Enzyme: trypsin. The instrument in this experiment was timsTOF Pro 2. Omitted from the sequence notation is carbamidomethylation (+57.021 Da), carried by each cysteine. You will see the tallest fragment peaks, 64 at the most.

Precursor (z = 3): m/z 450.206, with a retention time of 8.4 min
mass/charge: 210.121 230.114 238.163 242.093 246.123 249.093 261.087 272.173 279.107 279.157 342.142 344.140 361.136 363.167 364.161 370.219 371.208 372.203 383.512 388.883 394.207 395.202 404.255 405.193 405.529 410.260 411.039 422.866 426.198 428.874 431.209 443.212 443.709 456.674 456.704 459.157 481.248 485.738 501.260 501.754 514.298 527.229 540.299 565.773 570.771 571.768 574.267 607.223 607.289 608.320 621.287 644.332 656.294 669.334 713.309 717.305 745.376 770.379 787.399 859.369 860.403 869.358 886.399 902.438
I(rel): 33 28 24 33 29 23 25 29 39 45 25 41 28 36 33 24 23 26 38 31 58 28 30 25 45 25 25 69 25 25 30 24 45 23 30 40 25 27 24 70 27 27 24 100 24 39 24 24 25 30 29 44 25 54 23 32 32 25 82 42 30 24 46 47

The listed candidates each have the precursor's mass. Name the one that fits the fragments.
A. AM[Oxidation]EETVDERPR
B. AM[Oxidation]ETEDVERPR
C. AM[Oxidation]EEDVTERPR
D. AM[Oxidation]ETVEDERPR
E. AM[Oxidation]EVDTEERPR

E, AM[Oxidation]EVDTEERPR.

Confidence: 99%
Annotation: y2 (272.173) | y4(2+) (279.157) | y6(2+) (394.207) | y3-18 (410.260) | prec-64(3+) (428.874) | y7-17(2+) (443.212) | y8(2+) (501.260) | y4-17 (540.299) | y9(2+) (565.773) | y5-17 (669.334) | y6-17 (770.379) | y6 (787.399) | y7 (902.438)